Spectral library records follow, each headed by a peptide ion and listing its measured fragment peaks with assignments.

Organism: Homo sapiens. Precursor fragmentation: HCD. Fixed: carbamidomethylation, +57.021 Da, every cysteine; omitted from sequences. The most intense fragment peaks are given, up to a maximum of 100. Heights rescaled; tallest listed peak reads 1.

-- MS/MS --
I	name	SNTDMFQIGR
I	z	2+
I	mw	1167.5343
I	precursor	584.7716
Mass,abundance,Annotation
112.087,0.010,immonium R-NH3
115.050,0.098,
116.071,0.016,
120.081,0.100,immonium F
129.065,0.017,
129.102,0.013,
136.075,0.071,
147.112,0.013,
153.065,0.014,
157.060,0.161,
158.092,0.060,y1-NH3
167.044,0.071,
171.076,0.022,
171.149,0.071,
172.107,0.016,
173.091,0.014,
174.086,0.025,a2
175.118,0.173,y1
181.059,0.016,
184.070,0.023,b2-H2O
185.055,0.197,b2-NH3
189.086,0.016,int TD-CO
196.144,0.012,
198.087,0.045,int NT-H2O
199.071,0.066,int TD-H2O
199.142,0.016,
202.082,0.417,b2
203.066,0.021,
215.113,0.071,y2-NH3
216.097,0.051,int NT
217.081,0.064,int TD
232.139,0.409,y2
240.097,0.075,
241.093,0.019,
242.076,0.023,
242.114,0.012,
247.073,0.014,int DM
251.120,0.017,int MF-CO
257.124,0.048,
268.091,0.040,
276.133,0.073,int FQ
279.116,0.015,int MF
285.117,0.086,b3-H2O
286.103,0.020,b3-NH3
288.202,0.022,
303.128,0.076,b3
311.099,0.010,
311.133,0.015,
313.113,0.017,
314.097,0.014,
320.123,0.047,
328.197,0.044,y3-NH3
330.109,0.107,int TDM-H2O
337.114,0.014,
345.223,0.398,y3
348.121,0.012,int TDM
355.122,0.026,
357.103,0.018,
363.165,0.023,
365.108,0.011,
382.137,0.014,
383.117,0.112,
400.145,0.053,b4-H2O
401.128,0.072,b4-NH3
407.171,0.040,int MFQ
409.227,0.016,
418.156,0.047,b4
435.470,0.015,
448.227,0.019,
449.189,0.012,
455.188,0.017,
455.270,0.092,y4-H2O
456.176,0.041,
456.256,0.111,y4-NH3
466.249,0.049,
473.281,0.442,y4
475.229,0.048,y8-H2O++
496.145,0.018,
509.739,0.054,
513.184,0.014,
514.161,0.016,
531.185,0.015,b5-H2O
532.176,0.014,
532.254,0.046,y9-H2O++
532.749,0.014,y9-NH3++
576.261,0.014,p-NH3++
579.333,0.018,
587.962,0.013,
603.323,0.017,y5-NH3
615.223,0.014,
620.349,1.000,y5
646.352,0.078,
679.241,0.016,b6-NH3
734.360,0.021,y6-NH3
751.390,0.805,y6
866.415,0.428,y7
892.394,0.017,
911.484,0.018,
949.452,0.025,y8-H2O
967.464,0.382,y8
Posterior probability: 0.99

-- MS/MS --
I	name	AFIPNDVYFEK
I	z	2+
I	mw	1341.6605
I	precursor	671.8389
Mass,abundance,Annotation
120.081,0.178,immonium F
129.066,0.051,
129.102,0.258,y1-H2O
130.086,0.124,y1-NH3
136.076,0.111,immonium Y
147.076,0.103,
147.113,0.234,y1
157.061,0.082,
157.098,0.061,
158.092,0.034,
159.092,0.116,
167.081,0.036,
173.128,0.055,
175.072,0.071,
175.119,0.156,
184.108,0.034,int PN-CO
191.118,1.000,a2
199.180,0.035,
201.123,0.053,
207.112,0.070,
212.103,0.102,int PN
215.139,0.047,
219.113,0.922,b2
233.165,0.043,
235.108,0.036,
240.134,0.058,
243.134,0.060,
244.093,0.052,
244.129,0.031,
244.165,0.049,
258.145,0.134,y2-H2O
260.197,0.048,
263.139,0.032,int VY
265.118,0.052,
276.156,0.099,y2
277.118,0.058,int FE
283.104,0.038,
283.145,0.031,int YF-CO
292.129,0.041,
301.115,0.079,
301.150,0.031,
311.140,0.060,int YF
314.171,0.038,
327.130,0.464,int PND
329.145,0.080,int NDV
333.192,0.102,
356.197,0.029,
378.167,0.034,int DVY
378.203,0.045,
381.177,0.098,
385.154,0.035,
398.204,0.156,
404.214,0.047,
409.170,0.074,
423.224,0.175,y3
426.198,0.316,int PNDV
440.182,0.032,int YFE
444.225,0.035,
462.235,0.039,
477.235,0.032,
484.205,0.033,
490.195,0.039,
492.209,0.050,int NDVY
497.237,0.030,y8-H2O++
497.733,0.035,y8-NH3++
506.243,0.154,y8++
531.254,0.059,
533.274,0.056,
534.274,0.084,
542.308,0.031,
561.267,0.141,
586.288,0.309,y4
589.263,0.181,int PNDVY
612.265,0.036,
646.359,0.065,
685.357,0.103,y5
691.314,0.031,
708.341,0.032,
709.341,0.032,
719.312,0.034,
736.327,0.066,int PNDVYF
800.384,0.114,y6
810.425,0.064,
855.503,0.030,
865.375,0.044,
910.474,0.057,
911.466,0.112,
912.483,0.051,
914.426,0.180,y7
937.510,0.030,
952.521,0.034,
970.524,0.067,
980.514,0.031,
1011.479,0.580,y8
1030.559,0.035,
1083.615,0.047,
1109.528,0.044,
1124.575,0.041,
1125.577,0.042,
1168.617,0.035,
Posterior probability: 0.99

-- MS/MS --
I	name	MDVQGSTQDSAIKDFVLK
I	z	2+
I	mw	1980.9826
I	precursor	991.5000
Mass,abundance,Annotation
136.076,0.118,
138.055,0.107,
147.113,0.303,y1
157.098,0.056,
167.082,0.146,
169.134,0.140,
175.119,0.137,
185.092,0.054,
187.108,0.138,int DV-CO
197.129,0.065,
201.069,0.123,
201.123,0.045,
215.103,0.113,int DV
215.139,0.045,
219.080,0.159,a2
226.155,0.052,
228.134,0.245,int VQ
240.134,0.046,
242.186,0.104,y2-H2O
244.166,0.118,
247.075,1.000,b2
247.145,0.056,int FV
260.197,0.437,y2
263.104,0.058,int DF
268.129,0.149,
272.171,0.064,
278.150,0.045,
296.160,0.128,
298.121,0.059,
300.137,0.060,
312.177,0.110,
339.130,0.052,
343.161,0.131,int DVQ
346.143,0.480,b3
359.265,0.063,y3
362.171,0.058,int DFV
363.170,0.178,
397.193,0.062,
435.195,0.119,
474.204,0.128,b4
490.269,0.158,int KDFV
506.333,0.298,y4
514.199,0.055,b5-NH3
531.227,0.059,b5
575.352,0.044,
598.281,0.043,
600.244,0.109,b6-H2O
603.353,0.224,y5-H2O
607.373,0.179,
621.360,0.297,y5
674.385,0.045,
724.342,0.043,
742.344,0.060,
747.366,0.114,
749.462,0.388,y6
760.346,0.047,
765.387,0.051,
773.676,0.048,
777.386,0.044,
809.925,0.131,y15-H2O++
810.419,0.176,y15-NH3++
819.428,0.061,
833.428,0.052,
858.430,0.047,
862.544,0.174,y7
868.468,0.227,y16++
876.443,0.062,
933.579,0.116,y8
982.491,0.053,p-H2O++
982.977,0.054,p-NH3++
983.515,0.044,
1003.477,0.109,
1006.480,0.047,
1020.625,0.317,y9
1021.611,0.157,
1055.822,0.048,
1056.161,0.082,
1087.526,0.043,
1091.519,0.049,
1105.567,0.100,
1135.638,0.318,y10
1150.534,0.052,
1191.576,0.047,
1217.574,0.062,
1246.641,0.119,
1249.592,0.058,
1250.594,0.059,
1259.585,0.064,
1263.693,0.175,y11
1349.713,0.047,
1362.659,0.048,
1364.763,0.299,y12
1412.700,0.094,
1451.774,0.197,y13
1476.669,0.055,b14
1491.771,0.088,y14-NH3
1508.797,0.691,y14
1619.827,0.064,y15-NH3
1623.755,0.061,b15
1670.800,0.047,
Posterior probability: 0.99